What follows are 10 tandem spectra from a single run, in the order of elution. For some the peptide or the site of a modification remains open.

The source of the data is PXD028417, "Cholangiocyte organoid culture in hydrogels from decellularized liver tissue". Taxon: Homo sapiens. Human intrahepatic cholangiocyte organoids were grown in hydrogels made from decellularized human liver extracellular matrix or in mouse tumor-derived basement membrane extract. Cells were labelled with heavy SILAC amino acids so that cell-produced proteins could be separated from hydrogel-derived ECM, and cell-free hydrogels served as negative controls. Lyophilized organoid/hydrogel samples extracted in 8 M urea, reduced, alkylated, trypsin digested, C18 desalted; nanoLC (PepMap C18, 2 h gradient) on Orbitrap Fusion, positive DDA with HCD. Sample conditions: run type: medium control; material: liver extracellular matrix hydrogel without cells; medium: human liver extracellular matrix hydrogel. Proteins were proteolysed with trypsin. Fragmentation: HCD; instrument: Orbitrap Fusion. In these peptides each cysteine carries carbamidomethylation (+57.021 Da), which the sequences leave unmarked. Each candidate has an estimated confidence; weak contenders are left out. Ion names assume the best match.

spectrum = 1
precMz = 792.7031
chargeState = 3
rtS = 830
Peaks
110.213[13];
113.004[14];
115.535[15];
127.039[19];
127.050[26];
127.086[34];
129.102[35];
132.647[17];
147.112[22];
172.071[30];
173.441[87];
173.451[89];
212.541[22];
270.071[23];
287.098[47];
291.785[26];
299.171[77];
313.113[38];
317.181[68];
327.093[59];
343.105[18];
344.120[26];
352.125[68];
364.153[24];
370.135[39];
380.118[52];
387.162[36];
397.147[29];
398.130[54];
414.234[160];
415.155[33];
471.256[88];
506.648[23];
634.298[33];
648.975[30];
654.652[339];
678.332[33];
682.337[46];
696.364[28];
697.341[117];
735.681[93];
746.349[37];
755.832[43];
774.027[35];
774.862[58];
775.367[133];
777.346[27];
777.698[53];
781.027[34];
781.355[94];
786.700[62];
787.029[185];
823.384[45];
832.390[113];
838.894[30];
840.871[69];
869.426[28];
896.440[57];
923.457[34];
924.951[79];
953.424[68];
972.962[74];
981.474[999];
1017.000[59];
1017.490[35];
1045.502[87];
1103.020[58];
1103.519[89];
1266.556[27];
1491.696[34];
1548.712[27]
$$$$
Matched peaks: 147.112 = y1; 317.181 = y3; 414.234 = y4; 471.256 = y5; 696.364 = y7; 923.457 = y10; 682.337 = y15++; 775.367 = y17++; 832.390 = y18++; 896.440 = y19++; 924.951 = y20++; 981.474 = y21++; 1017.000 = y22++; 1045.502 = y23++; 697.341 = y23+++; 1103.020 = y24++; 735.681 = y24+++; 172.071 = b2; 287.098 = b3; 344.120 = b4; 415.155 = b5; 755.832 = b17++; 840.871 = b19++; 953.424 = b21++; 129.102 = y1-H2O; 299.171 = y3-H2O; 823.384 = y18-H2O++; 972.962 = y21-NH3++; 270.071 = b3-NH3; 327.093 = b4-NH3; 397.147 = b5-H2O; 398.130 = b5-NH3; 1266.556 = b14-NH3; 387.162 = a5; 786.700 = prec-H2O+++; 787.029 = prec-NH3+++; 1103.519 = y24++ isotope
Likeliest peptide: GNDGAP[+15.9949]GKNGERGGP[+15.9949]GGP[+15.9949]GPQGPP[+15.9949]GK (moderate, 75%)

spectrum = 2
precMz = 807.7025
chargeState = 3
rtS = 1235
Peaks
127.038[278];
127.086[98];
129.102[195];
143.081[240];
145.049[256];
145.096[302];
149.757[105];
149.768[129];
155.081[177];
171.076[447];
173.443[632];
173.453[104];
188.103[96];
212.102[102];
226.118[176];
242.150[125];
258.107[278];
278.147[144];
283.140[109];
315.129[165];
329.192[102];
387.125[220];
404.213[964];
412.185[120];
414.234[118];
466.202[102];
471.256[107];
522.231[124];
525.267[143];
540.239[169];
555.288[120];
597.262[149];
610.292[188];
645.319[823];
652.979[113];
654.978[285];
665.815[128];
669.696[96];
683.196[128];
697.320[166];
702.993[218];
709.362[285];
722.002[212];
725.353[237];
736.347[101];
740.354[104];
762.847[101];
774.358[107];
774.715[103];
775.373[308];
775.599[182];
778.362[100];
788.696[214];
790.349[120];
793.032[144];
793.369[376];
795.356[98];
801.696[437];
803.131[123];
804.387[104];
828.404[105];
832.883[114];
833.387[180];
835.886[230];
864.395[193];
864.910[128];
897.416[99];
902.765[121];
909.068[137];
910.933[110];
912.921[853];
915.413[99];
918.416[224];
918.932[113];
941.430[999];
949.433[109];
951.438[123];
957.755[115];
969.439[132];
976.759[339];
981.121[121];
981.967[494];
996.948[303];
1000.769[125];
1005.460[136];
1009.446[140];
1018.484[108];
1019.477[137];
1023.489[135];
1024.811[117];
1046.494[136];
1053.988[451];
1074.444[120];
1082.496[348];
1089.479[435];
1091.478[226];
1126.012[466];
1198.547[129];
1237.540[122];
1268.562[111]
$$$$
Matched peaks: 404.213 = y4; 645.319 = y7; 774.358 = y8; 918.416 = y10; 1089.479 = y12; 665.815 = y14++; 835.886 = y18++; 864.395 = y19++; 912.921 = y20++; 941.430 = y21++; 1005.460 = y22++; 1053.988 = y23++; 1082.496 = y24++; 722.002 = y24+++; 1126.012 = y25++; 788.696 = y26+++; 171.076 = b2; 258.107 = b3; 315.129 = b4; 412.185 = b5; 540.239 = b6; 597.262 = b7; 1091.478 = b13; 1009.446 = b23++; 129.102 = y1-H2O; 996.948 = y22-NH3++; 522.231 = b6-H2O; 790.349 = b10-H2O; 1074.444 = b13-NH3; 143.081 = a2; 801.696 = prec-H2O+++; 127.086 = internal GP-CO; 155.081 = internal GP; 212.102 = internal GPG; 226.118 = internal PQ; 242.150 = internal P[+15.9949]K; 283.140 = internal GPQ; 525.267 = internal P[+15.9949]P[+15.9949]GP[+15.9949]K
Likeliest peptide: GP[+15.9949]SGPQGPGGP[+15.9949]P[+15.9949]GP[+15.9949]KGNSGEP[+15.9949]GAP[+15.9949]GSK (moderate, 70%)

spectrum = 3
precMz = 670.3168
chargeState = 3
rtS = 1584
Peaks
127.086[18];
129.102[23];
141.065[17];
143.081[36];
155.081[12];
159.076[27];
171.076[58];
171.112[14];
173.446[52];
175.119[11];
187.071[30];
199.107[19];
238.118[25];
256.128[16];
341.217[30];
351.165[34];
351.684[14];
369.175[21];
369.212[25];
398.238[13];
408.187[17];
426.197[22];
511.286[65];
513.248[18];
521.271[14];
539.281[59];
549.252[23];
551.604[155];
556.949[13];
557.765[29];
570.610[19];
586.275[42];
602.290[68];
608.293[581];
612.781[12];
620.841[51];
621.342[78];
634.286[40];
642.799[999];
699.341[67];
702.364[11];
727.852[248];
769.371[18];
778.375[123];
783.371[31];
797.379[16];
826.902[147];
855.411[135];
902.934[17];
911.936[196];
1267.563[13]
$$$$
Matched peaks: 175.119 = y1; 702.364 = y7; 351.684 = y7++; 557.765 = y11++; 586.275 = y12++; 642.799 = y13++; 699.341 = y14++; 727.852 = y15++; 778.375 = y16++; 826.902 = y17++; 855.411 = y18++; 570.610 = y18+++; 911.936 = y19++; 608.293 = y19+++; 187.071 = b2; 549.252 = y11-NH3++; 1267.563 = y13-NH3; 634.286 = y13-NH3++; 769.371 = y16-H2O++; 902.934 = y19-H2O++; 159.076 = a2; 127.086 = internal GP-CO; 143.081 = internal P[+15.9949]G-CO; 155.081 = internal GP; 171.076 = internal P[+15.9949]G; 171.112 = internal GL; 199.107 = internal PT; 238.118 = internal GPT-H2O; 256.128 = internal GPT; 369.175 = internal P[+15.9949]GPT; 369.212 = internal PTGL; 426.197 = internal P[+15.9949]GPTG; 539.281 = internal P[+15.9949]GPTGL
Likeliest peptide: GEP[+15.9949]GPTGLP[+15.9949]GP[+15.9949]P[+15.9949]GERGGP[+15.9949]GSR (moderate, 75%)

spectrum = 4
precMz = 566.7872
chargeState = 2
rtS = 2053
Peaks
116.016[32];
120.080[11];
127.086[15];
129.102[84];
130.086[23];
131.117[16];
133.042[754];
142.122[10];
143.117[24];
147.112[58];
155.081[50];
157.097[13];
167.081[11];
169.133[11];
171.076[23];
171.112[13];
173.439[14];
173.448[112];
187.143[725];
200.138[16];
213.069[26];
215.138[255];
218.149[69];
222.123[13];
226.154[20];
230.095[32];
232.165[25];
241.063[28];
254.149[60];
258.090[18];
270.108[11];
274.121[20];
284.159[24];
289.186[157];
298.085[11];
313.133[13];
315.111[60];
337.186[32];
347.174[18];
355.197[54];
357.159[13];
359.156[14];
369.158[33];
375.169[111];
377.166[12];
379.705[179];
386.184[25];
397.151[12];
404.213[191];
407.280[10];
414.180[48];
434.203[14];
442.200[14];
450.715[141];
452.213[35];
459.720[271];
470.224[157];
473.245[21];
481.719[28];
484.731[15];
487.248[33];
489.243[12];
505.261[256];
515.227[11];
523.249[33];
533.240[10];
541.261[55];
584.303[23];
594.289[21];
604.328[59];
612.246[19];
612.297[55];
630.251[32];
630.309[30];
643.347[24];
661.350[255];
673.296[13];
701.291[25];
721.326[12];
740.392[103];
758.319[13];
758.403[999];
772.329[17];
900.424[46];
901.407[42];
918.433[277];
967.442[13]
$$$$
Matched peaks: 147.112 = y1; 218.149 = y2; 289.186 = y3; 404.213 = y4; 505.261 = y5; 604.328 = y6; 661.350 = y7; 758.403 = y8; 379.705 = y8++; 918.433 = y9; 459.720 = y9++; 215.138 = b2; 375.169 = b3; 129.102 = y1-H2O; 130.086 = y1-NH3; 200.138 = y2-H2O; 487.248 = y5-H2O; 740.392 = y8-H2O; 900.424 = y9-H2O; 901.407 = y9-NH3; 450.715 = y9-H2O++; 357.159 = b3-H2O; 187.143 = a2; 347.174 = a3; 127.086 = internal PG-CO; 155.081 = internal PG; 157.097 = internal GV; 230.095 = internal CP-CO; 254.149 = internal PGV; 258.090 = internal CP; 274.121 = internal LC; 315.111 = internal CPG; 355.197 = internal PGVT; 359.156 = internal TDAA; 414.180 = internal CPGV; 470.224 = internal PGVTD; 541.261 = internal PGVTDA; 133.042 = imm(C(cam))
Likeliest peptide: TLCPGVTDAAK (very high, 99%)
Modifications: only the fixed ones
From protein: Collagen alpha-3(VI) chain (COL6A3, P12111)
Protein's organism: Homo sapiens
Stretches of unproven order: T1-L2

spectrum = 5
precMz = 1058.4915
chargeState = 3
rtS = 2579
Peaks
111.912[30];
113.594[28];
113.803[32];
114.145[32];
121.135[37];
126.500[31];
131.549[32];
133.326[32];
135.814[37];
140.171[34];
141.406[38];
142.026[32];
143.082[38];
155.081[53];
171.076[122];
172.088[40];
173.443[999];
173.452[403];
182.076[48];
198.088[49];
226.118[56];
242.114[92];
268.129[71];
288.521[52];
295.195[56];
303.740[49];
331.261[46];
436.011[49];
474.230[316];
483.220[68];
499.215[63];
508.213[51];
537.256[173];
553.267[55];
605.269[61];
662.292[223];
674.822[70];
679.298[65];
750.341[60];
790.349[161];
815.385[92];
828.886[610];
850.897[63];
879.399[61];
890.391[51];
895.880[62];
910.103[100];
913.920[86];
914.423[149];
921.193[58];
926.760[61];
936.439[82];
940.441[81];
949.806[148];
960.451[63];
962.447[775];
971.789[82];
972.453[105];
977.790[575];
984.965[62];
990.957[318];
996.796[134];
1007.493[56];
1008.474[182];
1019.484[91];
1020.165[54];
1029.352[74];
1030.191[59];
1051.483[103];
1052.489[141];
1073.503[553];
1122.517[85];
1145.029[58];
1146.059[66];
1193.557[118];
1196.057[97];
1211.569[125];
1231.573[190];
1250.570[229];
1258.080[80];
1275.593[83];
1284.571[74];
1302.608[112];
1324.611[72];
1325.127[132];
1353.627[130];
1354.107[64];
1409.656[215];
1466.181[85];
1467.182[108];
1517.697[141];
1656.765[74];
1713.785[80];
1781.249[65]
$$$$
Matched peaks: 474.230 = y4; 605.269 = y5; 662.292 = y6; 790.349 = y7; 960.451 = y9; 1073.503 = y10; 537.256 = y10++; 1231.573 = y12; 1302.608 = y13; 1656.765 = y17; 828.886 = y17++; 1713.785 = y18; 913.920 = y19++; 962.447 = y20++; 990.957 = y21++; 1211.569 = y27++; 1324.611 = y29++; 1409.656 = y31++; 1466.181 = y32++; 996.796 = y33+++; 1051.483 = b13; 1122.517 = b14; 1193.557 = b15; 1250.570 = b16; 1517.697 = b19; 172.088 = y3-H2O++; 508.213 = b7-H2O; 750.341 = b19-H2O++; 1052.489 = prec-H2O+++; 143.082 = internal AA; 155.081 = internal GP; 171.076 = internal GP[+15.9949]; 226.118 = internal AGP; 242.114 = internal AGP[+15.9949]; 268.129 = internal P[+15.9949]GP; 483.220 = internal P[+15.9949]P[+15.9949]GAAG; 914.423 = y19++ isotope
Likeliest peptide: GGAGP[+15.9949]P[+15.9949]GPEGGKGAAGPP[+15.9949]GP[+15.9949]P[+15.9949]GAAGTP[+15.9949]GLQGMP[+15.9949]GER (moderate, 75%)

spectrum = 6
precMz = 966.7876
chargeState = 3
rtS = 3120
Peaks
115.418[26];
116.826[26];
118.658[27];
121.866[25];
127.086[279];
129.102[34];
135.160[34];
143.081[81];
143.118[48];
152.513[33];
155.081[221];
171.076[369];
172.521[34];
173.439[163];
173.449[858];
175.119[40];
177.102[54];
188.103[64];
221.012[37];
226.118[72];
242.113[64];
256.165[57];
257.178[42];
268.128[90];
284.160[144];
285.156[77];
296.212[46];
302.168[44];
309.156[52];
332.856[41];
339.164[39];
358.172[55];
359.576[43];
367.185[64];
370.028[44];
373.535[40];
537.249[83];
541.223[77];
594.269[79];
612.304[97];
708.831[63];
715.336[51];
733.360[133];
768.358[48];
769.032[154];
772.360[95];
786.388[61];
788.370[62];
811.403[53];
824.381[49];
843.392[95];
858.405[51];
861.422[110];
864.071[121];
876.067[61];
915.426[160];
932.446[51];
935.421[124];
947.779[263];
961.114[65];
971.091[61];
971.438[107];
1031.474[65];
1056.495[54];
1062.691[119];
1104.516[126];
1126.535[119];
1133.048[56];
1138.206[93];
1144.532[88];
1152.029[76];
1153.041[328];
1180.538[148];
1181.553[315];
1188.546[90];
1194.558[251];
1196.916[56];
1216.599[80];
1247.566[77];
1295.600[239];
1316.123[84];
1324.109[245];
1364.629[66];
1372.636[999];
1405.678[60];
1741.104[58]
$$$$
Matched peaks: 175.119 = y1; 843.392 = y9; 935.421 = y20++; 1104.516 = y24++; 1153.041 = y25++; 1181.553 = y26++; 1295.600 = y28++; 1324.109 = y29++; 1372.636 = y30++; 915.426 = y30+++; 947.779 = y31+++; 155.081 = b2; 309.156 = b4; 537.249 = b6; 594.269 = b7; 788.370 = b9; 1144.532 = y25-NH3++; 127.086 = a2; 961.114 = prec-NH3+++; 242.113 = internal AGP[+15.9949]
Likeliest peptide: GPPGPMGPPGLAGP[+15.9949]P[+15.9949]GESGREGAP[+15.9949]GAEGSPGR (very low, 10%) or GPPGPMGPPGLAGP[+15.9949]P[+15.9949]GESGREGAPGAEGSP[+15.9949]GR (very low, 10%) or GPPGPMGPPGLAGPP[+15.9949]GESGREGAP[+15.9949]GAEGSP[+15.9949]GR (very low, 5%)
The doubt is over which residue is modified.

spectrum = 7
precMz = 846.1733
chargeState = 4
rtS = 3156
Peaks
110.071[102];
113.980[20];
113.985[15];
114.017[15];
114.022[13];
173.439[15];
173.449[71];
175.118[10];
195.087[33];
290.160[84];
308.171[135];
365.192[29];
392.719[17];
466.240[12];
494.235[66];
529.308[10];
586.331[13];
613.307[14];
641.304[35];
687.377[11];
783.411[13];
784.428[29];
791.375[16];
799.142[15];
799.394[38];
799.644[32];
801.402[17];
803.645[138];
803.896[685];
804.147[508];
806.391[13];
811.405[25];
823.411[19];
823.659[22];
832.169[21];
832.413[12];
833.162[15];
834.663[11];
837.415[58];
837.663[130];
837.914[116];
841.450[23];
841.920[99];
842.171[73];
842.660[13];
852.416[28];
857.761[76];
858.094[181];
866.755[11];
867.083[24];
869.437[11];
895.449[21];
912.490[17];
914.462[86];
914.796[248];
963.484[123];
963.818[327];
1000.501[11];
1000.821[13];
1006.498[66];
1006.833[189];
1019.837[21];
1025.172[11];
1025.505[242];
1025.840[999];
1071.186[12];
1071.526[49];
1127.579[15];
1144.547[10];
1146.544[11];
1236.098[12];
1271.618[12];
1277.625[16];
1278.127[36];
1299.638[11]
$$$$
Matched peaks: 175.118 = y1; 529.308 = y5; 586.331 = y6; 687.377 = y7; 784.428 = y8; 392.719 = y8++; 841.450 = y9; 912.490 = y10; 1127.579 = y13; 857.761 = y28+++; 895.449 = y29+++; 914.462 = y30+++; 963.484 = y31+++; 1006.498 = y32+++; 1025.505 = y33+++; 1071.186 = y34+++; 803.645 = y34++++; 308.171 = b3; 365.192 = b4; 494.235 = b5; 641.304 = b6; 811.405 = b8; 823.411 = b17++; 866.755 = b28+++; 1277.625 = y28-NH3++; 290.160 = b3-H2O; 466.240 = a5; 613.307 = a6; 783.411 = a8; 841.920 = prec-NH3++++; 110.071 = imm(H); 842.171 = prec-NH3++++ isotope; 858.094 = y28+++ isotope; 867.083 = b28+++ isotope; 914.796 = y30+++ isotope; 963.818 = y31+++ isotope; 1006.833 = y32+++ isotope; 1278.127 = y28-NH3++ isotope
Likeliest peptide: GLHGEFGLP[+15.9949]GPAGPRGERGPP[+15.9949]GESGAAGPTGPIGSR (very low, 30%)

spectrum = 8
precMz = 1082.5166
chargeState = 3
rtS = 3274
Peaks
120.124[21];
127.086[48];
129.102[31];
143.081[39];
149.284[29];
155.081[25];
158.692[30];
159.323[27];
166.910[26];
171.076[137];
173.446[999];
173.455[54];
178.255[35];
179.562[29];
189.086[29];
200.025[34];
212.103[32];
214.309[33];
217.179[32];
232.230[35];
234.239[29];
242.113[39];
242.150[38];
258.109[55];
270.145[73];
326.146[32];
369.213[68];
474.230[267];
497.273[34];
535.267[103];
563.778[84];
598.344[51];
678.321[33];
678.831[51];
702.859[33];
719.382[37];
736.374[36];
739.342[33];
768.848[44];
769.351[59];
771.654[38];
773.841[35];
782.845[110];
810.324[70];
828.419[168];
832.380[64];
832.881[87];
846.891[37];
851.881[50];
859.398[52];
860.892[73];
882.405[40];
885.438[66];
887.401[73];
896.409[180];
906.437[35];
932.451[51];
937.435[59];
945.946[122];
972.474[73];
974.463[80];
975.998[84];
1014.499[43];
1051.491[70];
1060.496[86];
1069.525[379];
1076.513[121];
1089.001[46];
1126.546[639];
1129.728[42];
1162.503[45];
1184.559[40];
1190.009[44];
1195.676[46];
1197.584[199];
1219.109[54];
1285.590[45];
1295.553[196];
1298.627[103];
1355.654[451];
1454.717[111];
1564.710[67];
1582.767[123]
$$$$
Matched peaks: 474.230 = y4; 828.419 = y8; 885.438 = y9; 972.474 = y10; 1069.525 = y11; 535.267 = y11++; 1126.546 = y12; 563.778 = y12++; 1197.584 = y13; 1298.627 = y14; 1355.654 = y15; 1454.717 = y16; 1582.767 = y18; 975.998 = y22++; 171.076 = b2; 258.109 = b3; 810.324 = b9; 1295.553 = b14; 782.845 = b17++; 832.380 = b18++; 860.892 = b19++; 896.409 = b20++; 945.946 = b21++; 974.463 = b22++; 1060.496 = b24++; 1089.001 = b25++; 773.841 = b17-H2O++; 851.881 = b19-H2O++; 887.401 = b20-H2O++; 937.435 = b21-NH3++; 1051.491 = b24-H2O++; 143.081 = a2; 1076.513 = prec-H2O+++; 127.086 = internal GP-CO; 155.081 = internal GP; 242.113 = internal GPS; 270.145 = internal P[+15.9949]GV; 369.213 = internal P[+15.9949]GVV; 497.273 = internal P[+15.9949]GVVGA; 832.881 = b18++ isotope
Likeliest peptide: GP[+15.9949]SGP[+15.9949]P[+15.9949]GPDGNKGEP[+15.9949]GVVGAVGTAGPSGPSGLP[+15.9949]GER (very low, 15%) or GP[+15.9949]SGPP[+15.9949]GP[+15.9949]DGNKGEP[+15.9949]GVVGAVGTAGPSGPSGLP[+15.9949]GER (very low, 15%) or GPSGP[+15.9949]P[+15.9949]GP[+15.9949]DGNKGEP[+15.9949]GVVGAVGTAGPSGPSGLP[+15.9949]GER (very low, 5%)
The doubt is over which residue is modified.

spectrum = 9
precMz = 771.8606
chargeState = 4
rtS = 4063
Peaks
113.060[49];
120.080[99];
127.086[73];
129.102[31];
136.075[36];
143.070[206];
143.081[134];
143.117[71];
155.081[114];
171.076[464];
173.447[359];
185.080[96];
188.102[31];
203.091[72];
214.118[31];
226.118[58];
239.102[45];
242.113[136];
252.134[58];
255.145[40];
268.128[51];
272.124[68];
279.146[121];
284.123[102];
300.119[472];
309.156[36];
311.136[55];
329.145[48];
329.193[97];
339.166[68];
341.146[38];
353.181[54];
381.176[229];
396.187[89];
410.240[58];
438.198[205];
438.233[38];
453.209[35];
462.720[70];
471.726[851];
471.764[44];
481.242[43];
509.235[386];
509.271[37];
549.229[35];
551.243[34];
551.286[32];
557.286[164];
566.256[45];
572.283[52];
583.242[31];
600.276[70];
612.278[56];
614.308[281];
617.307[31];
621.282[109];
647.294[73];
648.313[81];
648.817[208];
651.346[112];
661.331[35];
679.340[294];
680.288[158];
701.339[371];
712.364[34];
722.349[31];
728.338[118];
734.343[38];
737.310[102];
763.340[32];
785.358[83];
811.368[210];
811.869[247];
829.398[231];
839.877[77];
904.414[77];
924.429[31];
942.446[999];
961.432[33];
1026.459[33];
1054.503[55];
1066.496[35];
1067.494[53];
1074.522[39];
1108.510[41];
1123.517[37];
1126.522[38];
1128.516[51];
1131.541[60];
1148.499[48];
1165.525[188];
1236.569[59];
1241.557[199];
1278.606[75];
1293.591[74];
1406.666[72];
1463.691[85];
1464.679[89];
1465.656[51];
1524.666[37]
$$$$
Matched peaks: 329.193 = y3; 557.286 = y5; 279.146 = y5++; 614.308 = y6; 701.339 = y7; 829.398 = y9; 942.446 = y10; 471.726 = y10++; 1128.516 = y12; 1241.557 = y13; 621.282 = y13++; 1524.666 = y16; 811.368 = y17++; 839.877 = y18++; 438.233 = b5; 551.286 = b6; 679.340 = b8; 1074.522 = b12; 1131.541 = b13; 1278.606 = b14; 1406.666 = b15; 1463.691 = b16; 255.145 = y2-NH3; 924.429 = y10-H2O; 462.720 = y10-H2O++; 612.278 = y13-H2O++; 661.331 = b8-H2O; 143.117 = a2; 410.240 = a5; 651.346 = a8; 127.086 = internal GP-CO; 143.081 = internal P[+15.9949]G-CO; 155.081 = internal GP; 171.076 = internal P[+15.9949]G; 226.118 = internal PQ; 242.113 = internal P[+15.9949]GA; 252.134 = internal GPP; 268.128 = internal P[+15.9949]GP; 284.123 = internal PGE; 300.119 = internal GEP[+15.9949]; 309.156 = internal GPPG; 329.145 = internal P[+15.9949]GAS; 339.166 = internal PP[+15.9949]GA; 381.176 = internal P[+15.9949]GPP[+15.9949]; 396.187 = internal P[+15.9949]GPQ; 438.198 = internal P[+15.9949]GPP[+15.9949]G; 453.209 = internal P[+15.9949]GPQG; 509.235 = internal P[+15.9949]GPP[+15.9949]GA; 551.243 = internal PPGEP[+15.9949]G; 600.276 = internal P[+15.9949]GPQGF; 120.080 = imm(F); 811.869 = y17++ isotope
Likeliest peptide: GLP[+15.9949]GPP[+15.9949]GAP[+15.9949]GPQGFQGPPGEP[+15.9949]GEP[+15.9949]GASGPMGPR (moderate, 70%) or GLP[+15.9949]GPP[+15.9949]GAPGP[+15.9949]QGFQGPPGEP[+15.9949]GEP[+15.9949]GASGPMGPR (very low, 5%)
The doubt is over which residue is modified.

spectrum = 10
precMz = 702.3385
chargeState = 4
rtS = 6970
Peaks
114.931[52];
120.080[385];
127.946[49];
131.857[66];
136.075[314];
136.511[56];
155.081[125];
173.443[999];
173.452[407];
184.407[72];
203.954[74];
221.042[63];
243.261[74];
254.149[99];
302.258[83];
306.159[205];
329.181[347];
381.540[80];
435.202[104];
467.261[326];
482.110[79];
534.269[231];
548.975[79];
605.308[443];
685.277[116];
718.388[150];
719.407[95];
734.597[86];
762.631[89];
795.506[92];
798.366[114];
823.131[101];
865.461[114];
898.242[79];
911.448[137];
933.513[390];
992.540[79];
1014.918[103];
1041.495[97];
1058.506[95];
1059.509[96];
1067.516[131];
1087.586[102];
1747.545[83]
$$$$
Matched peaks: 306.159 = y2; 435.202 = y3; 534.269 = y4; 605.308 = y5; 718.388 = y6; 865.461 = y7; 1067.516 = y9; 685.277 = b6; 798.366 = b7; 911.448 = b8; 1058.506 = b9; 1041.495 = b9-NH3; 120.080 = imm(F); 136.075 = imm(Y); 1059.509 = b9 isotope
Likeliest peptide: TQEPDNLLFYLGSSTASDFLAVEMR isolated at M+2 (high, 85%)
Modifications: none
From protein: Laminin subunit alpha-1 (LAMA1, P25391)
Protein's organism: Homo sapiens
Stretches of unproven order: T1-N6, Y10-A16, S17-D18, M24-R25